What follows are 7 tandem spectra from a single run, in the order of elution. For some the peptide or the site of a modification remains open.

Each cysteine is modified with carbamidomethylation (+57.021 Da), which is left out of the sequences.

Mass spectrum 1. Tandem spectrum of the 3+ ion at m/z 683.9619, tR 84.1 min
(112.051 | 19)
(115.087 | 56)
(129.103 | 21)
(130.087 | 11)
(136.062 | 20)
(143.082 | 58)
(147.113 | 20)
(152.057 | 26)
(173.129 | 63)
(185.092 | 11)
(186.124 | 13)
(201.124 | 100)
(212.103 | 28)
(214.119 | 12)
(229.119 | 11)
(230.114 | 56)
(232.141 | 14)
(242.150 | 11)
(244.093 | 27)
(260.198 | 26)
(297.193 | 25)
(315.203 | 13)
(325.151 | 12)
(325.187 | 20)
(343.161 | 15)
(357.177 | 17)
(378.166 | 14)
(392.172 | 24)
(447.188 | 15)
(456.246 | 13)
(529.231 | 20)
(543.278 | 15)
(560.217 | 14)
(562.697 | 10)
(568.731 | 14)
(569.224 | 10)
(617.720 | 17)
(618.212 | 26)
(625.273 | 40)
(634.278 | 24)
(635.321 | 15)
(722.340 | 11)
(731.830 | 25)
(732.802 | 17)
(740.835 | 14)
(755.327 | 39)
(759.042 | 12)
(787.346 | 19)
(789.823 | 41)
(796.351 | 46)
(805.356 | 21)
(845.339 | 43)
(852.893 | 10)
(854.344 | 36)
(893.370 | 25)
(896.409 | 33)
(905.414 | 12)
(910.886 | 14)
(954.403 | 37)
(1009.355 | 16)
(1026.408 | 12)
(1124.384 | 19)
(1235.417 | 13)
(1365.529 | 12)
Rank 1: AASIENVLQDSS[Phospho]PEHCGR
How sure: leaning, 80%
Could also be: AASIENVLQDS[Phospho]SPEHCGR [doubtful, 15%]
Too few site-determining ions to place the modification firmly.
Peak identities (top candidate):
232.14,y2
392.17,y3
529.23,y4
755.33,y6
378.17,y6++
1009.36,y8
1124.38,y9
562.70,y9++
1365.53,y11
732.80,y12++
789.82,y13++
854.34,y14++
910.89,y15++
954.40,y16++
143.08,b2
230.11,b3
1026.41,y9-H3PO4
1235.42,y10-NH3
617.72,y10-H2O++
618.21,y10-NH3++
634.28,y11-H3PO4++
740.84,y13-H3PO4++
805.36,y14-H3PO4++
845.34,y14-H2O++
905.41,y16-H3PO4++
212.10,b3-H2O
325.19,b4-H2O
115.09,a2
173.13,internal SI-CO
186.12,internal NV-CO
201.12,internal SI
214.12,internal NV
242.15,internal LQ
244.09,internal EN
325.15,internal ENV-H2O
343.16,internal ENV
357.18,internal IEN
456.25,internal IENV

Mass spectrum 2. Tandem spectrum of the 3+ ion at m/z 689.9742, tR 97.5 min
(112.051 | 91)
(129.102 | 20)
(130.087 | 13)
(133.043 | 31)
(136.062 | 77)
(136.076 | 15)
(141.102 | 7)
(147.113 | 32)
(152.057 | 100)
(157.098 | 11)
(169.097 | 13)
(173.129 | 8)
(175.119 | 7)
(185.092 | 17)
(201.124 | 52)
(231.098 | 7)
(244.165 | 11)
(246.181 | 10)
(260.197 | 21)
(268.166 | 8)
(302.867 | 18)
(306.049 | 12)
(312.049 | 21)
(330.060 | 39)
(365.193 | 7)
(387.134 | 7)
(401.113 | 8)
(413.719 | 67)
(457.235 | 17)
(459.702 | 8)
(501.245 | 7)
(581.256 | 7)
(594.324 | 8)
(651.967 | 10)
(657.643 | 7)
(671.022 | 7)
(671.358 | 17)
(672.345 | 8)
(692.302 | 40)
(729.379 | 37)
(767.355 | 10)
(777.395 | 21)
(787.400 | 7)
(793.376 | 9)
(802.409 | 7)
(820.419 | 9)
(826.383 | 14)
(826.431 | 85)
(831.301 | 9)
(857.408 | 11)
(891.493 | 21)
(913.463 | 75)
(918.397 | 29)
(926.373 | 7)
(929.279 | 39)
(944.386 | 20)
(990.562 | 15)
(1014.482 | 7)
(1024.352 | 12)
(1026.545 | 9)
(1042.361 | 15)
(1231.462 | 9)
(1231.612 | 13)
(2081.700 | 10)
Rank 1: TES[Phospho]GEETDLISPPQEEVK
How sure: tentative, 60%
Could also be: TESGEET[Phospho]DLISPPQEEVK [doubtful, 25%]; T[Phospho]ESGEETDLISPPQEEVK [doubtful, 5%]
Too few site-determining ions to place the modification firmly.
Peak identities (top candidate):
147.11,y1
246.18,y2
729.38,y6
365.19,y6++
826.43,y7
413.72,y7++
913.46,y8
457.24,y8++
1026.55,y9
231.10,b2
929.28,b8
1042.36,b9
129.10,y1-H2O
130.09,y1-NH3
831.30,b8-H3PO4
944.39,b9-H3PO4
1024.35,b9-H2O
581.26,internal PPQEE

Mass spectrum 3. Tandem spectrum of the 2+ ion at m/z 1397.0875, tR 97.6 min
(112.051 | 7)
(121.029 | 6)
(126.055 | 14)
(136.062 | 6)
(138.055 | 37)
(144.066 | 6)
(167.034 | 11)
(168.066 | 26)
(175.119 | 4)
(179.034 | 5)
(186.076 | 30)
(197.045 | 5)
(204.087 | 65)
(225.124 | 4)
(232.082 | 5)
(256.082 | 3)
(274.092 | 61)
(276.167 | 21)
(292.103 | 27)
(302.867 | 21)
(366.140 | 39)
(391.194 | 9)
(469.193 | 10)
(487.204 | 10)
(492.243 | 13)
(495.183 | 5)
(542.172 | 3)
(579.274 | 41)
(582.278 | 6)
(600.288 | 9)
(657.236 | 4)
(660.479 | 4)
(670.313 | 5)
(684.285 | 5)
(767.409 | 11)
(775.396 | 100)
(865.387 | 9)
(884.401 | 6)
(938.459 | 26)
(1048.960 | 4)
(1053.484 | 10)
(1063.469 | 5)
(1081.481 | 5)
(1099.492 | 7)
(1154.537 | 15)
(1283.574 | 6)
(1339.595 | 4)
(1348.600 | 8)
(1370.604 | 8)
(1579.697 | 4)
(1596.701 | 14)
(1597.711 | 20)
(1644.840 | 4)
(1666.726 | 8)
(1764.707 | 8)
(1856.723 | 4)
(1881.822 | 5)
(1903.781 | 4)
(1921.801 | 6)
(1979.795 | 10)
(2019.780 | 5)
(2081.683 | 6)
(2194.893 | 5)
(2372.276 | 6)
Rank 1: EIEDLSQSQS[Phospho]PESETDYPVSTDTR
How sure: leaning, 70%
Could also be: EIEDLSQS[Phospho]QSPESETDYPVSTDTR [doubtful, 15%]; EIEDLS[Phospho]QSQSPESETDYPVSTDTR [doubtful, 10%]
Too few site-determining ions to place the modification firmly.
Peak identities (top candidate):
175.12,y1
276.17,y2
391.19,y3
492.24,y4
579.27,y5
775.40,y7
938.46,y8
1053.48,y9
1154.54,y10
1283.57,y11
1370.60,y12
1596.70,y14
487.20,b4
600.29,b5
225.12,b2-H2O
469.19,b4-H2O
582.28,b5-H2O
884.40,b8-H2O
1099.49,b10-H3PO4
1597.71,y14 13C

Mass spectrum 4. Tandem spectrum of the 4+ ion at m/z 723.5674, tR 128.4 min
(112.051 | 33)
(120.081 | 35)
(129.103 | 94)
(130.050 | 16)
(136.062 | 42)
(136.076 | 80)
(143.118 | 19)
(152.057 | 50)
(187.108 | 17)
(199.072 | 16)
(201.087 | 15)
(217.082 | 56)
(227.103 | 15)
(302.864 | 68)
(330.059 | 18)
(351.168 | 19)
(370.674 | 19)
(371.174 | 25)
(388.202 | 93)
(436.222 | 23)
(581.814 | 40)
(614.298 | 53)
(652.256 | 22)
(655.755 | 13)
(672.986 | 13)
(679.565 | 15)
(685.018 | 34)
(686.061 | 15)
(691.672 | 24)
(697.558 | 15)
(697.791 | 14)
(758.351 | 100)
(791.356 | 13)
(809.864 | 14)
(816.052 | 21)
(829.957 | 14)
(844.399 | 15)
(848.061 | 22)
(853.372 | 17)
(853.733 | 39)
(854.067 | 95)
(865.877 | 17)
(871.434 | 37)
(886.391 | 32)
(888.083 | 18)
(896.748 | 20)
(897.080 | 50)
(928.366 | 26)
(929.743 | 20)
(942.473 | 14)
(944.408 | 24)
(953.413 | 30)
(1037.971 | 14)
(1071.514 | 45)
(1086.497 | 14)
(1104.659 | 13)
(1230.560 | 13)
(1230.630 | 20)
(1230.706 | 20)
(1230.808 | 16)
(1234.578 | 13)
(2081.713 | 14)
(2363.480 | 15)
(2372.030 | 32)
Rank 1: KMGAPESGLAEYLFDKHTLGDS[Phospho]DNES
How sure: tentative, 55%
Could also be: KMGAPESGLAEYLFDKHT[Phospho]LGDSDNES [doubtful, 25%]
Too few site-determining ions to place the modification firmly.
Peak identities (top candidate):
388.20,b4
614.30,b6
351.17,b7++
758.35,b8
871.43,b9
436.22,b9++
942.47,b10
1071.51,b11
1234.58,b12
886.39,b24+++
217.08,y2-H2O
371.17,b4-NH3
370.67,b8-H2O++
120.08,immonium F
136.08,immonium Y

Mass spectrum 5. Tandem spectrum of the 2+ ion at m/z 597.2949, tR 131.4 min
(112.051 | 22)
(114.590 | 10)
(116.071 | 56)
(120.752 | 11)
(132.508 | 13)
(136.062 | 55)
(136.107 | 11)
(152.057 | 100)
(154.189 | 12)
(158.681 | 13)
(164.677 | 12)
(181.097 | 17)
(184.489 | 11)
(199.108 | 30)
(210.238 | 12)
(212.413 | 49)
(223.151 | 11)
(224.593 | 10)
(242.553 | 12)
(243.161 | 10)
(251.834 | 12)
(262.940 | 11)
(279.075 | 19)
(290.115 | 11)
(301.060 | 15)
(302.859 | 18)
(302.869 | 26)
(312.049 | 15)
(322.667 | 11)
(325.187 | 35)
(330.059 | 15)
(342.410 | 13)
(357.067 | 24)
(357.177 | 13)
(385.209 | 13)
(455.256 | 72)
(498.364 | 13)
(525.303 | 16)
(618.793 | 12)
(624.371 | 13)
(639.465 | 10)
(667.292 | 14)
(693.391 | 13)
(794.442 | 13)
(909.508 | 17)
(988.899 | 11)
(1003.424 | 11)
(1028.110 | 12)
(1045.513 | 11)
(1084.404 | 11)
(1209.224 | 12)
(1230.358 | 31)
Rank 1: VSPLNLSSVT[Phospho]P
How sure: fairly confident, 90%
Could also be: VSPLNLSS[Phospho]VTP [doubtful, 5%]
Too few site-determining ions to place the modification firmly.
Mods: phosphorylation on T10
Matched intensity: 16%
Cleavages seen: 2 of 10
Peak identities (top candidate):
116.07,y1
624.37,b6
199.11,y2-H3PO4
279.08,y2-H2O
385.21,y4-H3PO4
909.51,y9-H3PO4
693.39,b7-H2O

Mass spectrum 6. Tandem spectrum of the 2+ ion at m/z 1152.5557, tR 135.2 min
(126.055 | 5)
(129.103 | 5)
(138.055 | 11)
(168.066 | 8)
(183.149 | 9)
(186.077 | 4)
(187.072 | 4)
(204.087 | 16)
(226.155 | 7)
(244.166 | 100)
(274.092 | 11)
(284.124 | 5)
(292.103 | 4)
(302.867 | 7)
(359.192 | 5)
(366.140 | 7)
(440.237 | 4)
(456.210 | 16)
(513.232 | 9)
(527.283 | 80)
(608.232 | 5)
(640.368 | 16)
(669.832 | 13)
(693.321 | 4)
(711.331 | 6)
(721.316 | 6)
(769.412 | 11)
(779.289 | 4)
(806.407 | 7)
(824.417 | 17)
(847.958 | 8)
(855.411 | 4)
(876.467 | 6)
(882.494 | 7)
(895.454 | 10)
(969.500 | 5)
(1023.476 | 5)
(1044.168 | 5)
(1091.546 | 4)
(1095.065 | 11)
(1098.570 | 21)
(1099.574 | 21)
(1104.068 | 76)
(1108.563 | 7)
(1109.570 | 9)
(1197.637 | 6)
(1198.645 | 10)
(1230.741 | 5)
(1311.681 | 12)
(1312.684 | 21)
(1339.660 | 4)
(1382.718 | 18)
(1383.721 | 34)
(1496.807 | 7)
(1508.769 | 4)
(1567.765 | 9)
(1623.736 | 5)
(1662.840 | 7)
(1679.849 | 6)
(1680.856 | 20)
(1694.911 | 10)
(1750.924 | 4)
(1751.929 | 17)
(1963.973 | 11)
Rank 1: LS[Phospho]SGEGPTLANVSELELPADPK
How sure: tentative, 50%
Could also be: LSS[Phospho]GEGPTLANVSELELPADPK [tentative, 45%]
Too few site-determining ions to place the modification firmly.
Peak identities (top candidate):
244.17,y2
359.19,y3
527.28,y5
640.37,y6
769.41,y7
882.49,y8
1098.57,y10
1197.64,y11
1311.68,y12
1382.72,y13
1750.92,y17
129.10,y1-H2O
226.16,y2-H2O
456.21,b5-H3PO4
513.23,b6-H3PO4
711.33,b8-H3PO4
824.42,b9-H3PO4
895.45,b10-H3PO4
1108.56,b12-H3PO4
1679.85,b17-H3PO4
187.07,internal GE
284.12,internal EGP
1099.57,y10 13C
1109.57,b12-H3PO4 13C

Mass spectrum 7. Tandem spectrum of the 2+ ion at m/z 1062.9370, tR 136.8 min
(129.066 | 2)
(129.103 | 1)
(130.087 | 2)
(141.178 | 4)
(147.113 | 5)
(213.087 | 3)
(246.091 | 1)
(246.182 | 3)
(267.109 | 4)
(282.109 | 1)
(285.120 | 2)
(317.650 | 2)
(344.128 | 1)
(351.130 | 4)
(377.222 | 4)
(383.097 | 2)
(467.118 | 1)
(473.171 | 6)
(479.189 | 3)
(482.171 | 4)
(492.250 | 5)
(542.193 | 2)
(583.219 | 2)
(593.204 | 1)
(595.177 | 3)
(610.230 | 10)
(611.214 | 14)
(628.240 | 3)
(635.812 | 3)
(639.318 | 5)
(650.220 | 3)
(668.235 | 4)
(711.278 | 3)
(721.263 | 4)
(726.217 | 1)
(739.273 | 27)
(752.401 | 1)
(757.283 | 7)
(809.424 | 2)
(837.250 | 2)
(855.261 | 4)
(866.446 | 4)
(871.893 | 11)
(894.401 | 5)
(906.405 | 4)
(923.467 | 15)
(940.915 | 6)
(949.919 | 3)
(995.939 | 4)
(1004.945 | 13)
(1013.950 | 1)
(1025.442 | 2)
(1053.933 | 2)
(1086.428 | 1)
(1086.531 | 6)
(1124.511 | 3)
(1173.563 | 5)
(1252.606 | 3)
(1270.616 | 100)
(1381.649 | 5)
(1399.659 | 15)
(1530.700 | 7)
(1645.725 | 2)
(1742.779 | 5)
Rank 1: GASS[Phospho]PDMEPSYGGGLFDMVK
How sure: fairly confident, 95%
Could also be: none
Mods: phosphorylation on S4
Matched intensity: 67%
Cleavages seen: 17 of 19
Peak identities:
147.11,y1
246.18,y2
377.22,y3
492.25,y4
639.32,y5
752.40,y6
809.42,y7
866.45,y8
923.47,y9
1086.53,y10
1173.56,y11
1270.62,y12
635.81,y12++
1399.66,y13
1530.70,y14
1645.73,y15
1742.78,y16
871.89,y16++
129.07,b2
383.10,b4
595.18,b6
726.22,b7
855.26,b8
129.10,y1-H2O
130.09,y1-NH3
1252.61,y12-H2O
1381.65,y13-H2O
906.41,y17-H3PO4++
949.92,y18-H3PO4++
285.12,b4-H3PO4
628.24,b7-H3PO4
757.28,b8-H3PO4
837.25,b8-H2O
1013.95,prec-H3PO4++
1053.93,prec-H2O++
213.09,internal PD
344.13,internal PDM
467.12,internal SS[Phospho]PD
473.17,internal PDME

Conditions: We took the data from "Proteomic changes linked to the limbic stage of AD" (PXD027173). The sample was prepared from Homo sapiens. Experimental condition: material: brain tissue, entorhinal cortex; clinical group: Alzheimer's disease (Braak stage III-IV); extract: Fe(III)-IMAC phosphopeptide enrichment. Digestion was done with trypsin. Peptides were fragmented with HCD and the spectra were recorded on Q Exactive HF.